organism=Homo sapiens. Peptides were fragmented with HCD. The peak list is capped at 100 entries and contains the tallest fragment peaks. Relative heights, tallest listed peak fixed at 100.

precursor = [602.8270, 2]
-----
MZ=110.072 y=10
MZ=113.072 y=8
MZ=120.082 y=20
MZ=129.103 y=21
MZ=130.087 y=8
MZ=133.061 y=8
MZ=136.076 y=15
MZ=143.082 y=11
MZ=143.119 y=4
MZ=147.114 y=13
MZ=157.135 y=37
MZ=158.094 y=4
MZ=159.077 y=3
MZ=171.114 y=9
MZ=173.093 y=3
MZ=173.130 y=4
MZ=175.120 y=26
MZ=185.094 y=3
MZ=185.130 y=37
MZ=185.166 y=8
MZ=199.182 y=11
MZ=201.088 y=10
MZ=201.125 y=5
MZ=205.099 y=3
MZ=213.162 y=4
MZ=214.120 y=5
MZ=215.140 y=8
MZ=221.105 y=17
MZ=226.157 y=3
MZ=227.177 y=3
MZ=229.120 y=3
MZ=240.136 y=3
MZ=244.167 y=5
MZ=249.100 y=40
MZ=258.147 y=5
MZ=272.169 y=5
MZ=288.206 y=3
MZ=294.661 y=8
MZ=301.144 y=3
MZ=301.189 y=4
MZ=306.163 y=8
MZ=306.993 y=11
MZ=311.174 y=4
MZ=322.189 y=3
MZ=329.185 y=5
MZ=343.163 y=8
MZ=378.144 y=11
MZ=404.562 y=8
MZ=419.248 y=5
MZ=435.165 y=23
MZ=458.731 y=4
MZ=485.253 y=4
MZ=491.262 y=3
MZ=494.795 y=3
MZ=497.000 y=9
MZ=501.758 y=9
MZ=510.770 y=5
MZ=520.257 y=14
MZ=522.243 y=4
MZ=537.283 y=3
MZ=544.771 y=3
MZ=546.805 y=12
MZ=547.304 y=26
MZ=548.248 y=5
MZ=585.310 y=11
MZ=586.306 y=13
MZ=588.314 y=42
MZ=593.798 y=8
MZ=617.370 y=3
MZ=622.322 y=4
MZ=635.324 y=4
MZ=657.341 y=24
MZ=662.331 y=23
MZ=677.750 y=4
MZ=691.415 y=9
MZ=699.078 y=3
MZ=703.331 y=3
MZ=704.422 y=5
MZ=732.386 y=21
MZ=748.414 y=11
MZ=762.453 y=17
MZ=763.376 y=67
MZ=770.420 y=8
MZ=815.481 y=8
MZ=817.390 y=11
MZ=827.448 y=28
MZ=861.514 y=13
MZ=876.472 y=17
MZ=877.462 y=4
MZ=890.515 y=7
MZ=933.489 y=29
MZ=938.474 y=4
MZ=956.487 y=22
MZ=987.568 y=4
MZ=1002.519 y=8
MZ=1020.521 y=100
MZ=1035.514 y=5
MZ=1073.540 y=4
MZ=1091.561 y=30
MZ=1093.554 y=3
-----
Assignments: 175.120 is y1 +R | 306.163 is y2 +M | 419.248 is y3 +L | 547.304 is y4 +Q | 662.331 is y5 +D | 763.376 is y6 +T | 876.472 is y7 +L | 933.489 is y8 +G | 1020.521 is y9 +S | 510.770 is y9++ | 1091.561 is y10 +A | 185.130 is b2 +IA | 329.185 is b4 +SG | 158.094 is y1-NH3 | 458.731 is y8-NH3++ | 1002.519 is y9-H2O | 501.758 is y9-H2O++ | 1073.540 is y10-H2O | 537.283 is y10-H2O++ | 311.174 is b4-H2O | 157.135 is a2 | 244.167 is a3 | 301.189 is a4 | 240.136 is int. SGL-H2O | 258.147 is int. SGL
Match: IASGLTDQLMR
Posterior probability: 99%
Mods: none
Chemical formula: C50H89N15O17S
Calculated monoisotopic mass: 1203.6282 Da
Mass error: +9.4 ppm
Protein match: Nucleolysin TIAR (TIAL1, Q01085)
Location: 212-222
Neutral mass: 1203.639 Da